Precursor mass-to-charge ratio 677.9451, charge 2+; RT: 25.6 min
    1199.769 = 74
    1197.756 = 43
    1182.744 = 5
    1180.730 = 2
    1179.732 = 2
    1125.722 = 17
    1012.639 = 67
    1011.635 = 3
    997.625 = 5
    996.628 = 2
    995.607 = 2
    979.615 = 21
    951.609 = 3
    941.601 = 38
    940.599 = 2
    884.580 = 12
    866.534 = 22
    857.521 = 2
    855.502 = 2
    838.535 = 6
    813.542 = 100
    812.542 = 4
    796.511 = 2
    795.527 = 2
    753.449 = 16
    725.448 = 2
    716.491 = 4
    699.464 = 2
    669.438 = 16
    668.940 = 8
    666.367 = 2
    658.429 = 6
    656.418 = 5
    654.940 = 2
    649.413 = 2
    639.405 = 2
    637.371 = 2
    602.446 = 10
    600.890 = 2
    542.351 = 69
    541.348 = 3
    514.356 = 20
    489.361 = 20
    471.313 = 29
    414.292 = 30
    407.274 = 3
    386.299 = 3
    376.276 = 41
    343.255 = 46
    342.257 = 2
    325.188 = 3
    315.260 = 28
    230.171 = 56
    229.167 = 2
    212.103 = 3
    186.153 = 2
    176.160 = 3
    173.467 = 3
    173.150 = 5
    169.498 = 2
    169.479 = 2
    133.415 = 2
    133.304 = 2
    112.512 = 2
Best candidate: (+229.16)-IAGAPNLLK(+229.16)
Confidence in the match: high
PTMs: a TMT 6/10/11-plex tag on the N-terminus and a TMT 6/10/11-plex tag on K9; Molecular formula: C57[13C]8H113N13[15N]2O15; Calculated monoisotopic mass: 1353.8750 Da; Explained intensity: 76%; Backbone bonds with an ion: 8 of 8; Measured neutral mass: 1353.876 Da; Cleavage: one end was not made by the enzyme; Order taken from the database: none
Ions assigned: 212.103 -> internal PN, 230.171 -> tag ion, 315.260 -> a1, 325.188 -> internal PNL, 343.255 -> b1, 376.276 -> y1, 386.299 -> a2, 407.274 -> y5^2+, 414.292 -> b2, 471.313 -> b3, 489.361 -> y2, 514.356 -> a4, 542.351 -> b4, 602.446 -> y3, 639.405 -> b5, 668.940 -> parent-H2O^2+, 669.438 -> parent-NH3^2+, 699.464 -> y4-NH3, 716.491 -> y4, 725.448 -> a6, 753.449 -> b6, 796.511 -> y5-NH3, 813.542 -> y5, 838.535 -> a7, 866.534 -> b7, 884.580 -> y6, 941.601 -> y7, 979.615 -> b8, 995.607 -> y8-NH3, 1012.639 -> y8

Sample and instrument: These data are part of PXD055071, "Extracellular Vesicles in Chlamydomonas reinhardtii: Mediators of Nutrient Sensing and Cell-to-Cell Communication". Sample species: Chlamydomonas reinhardtii. Experimental condition: material: extracellular vesicles from culture medium. Cleavage enzyme: trypsin. Mass spectrometer: Orbitrap Fusion. Fragmentation method: HCD.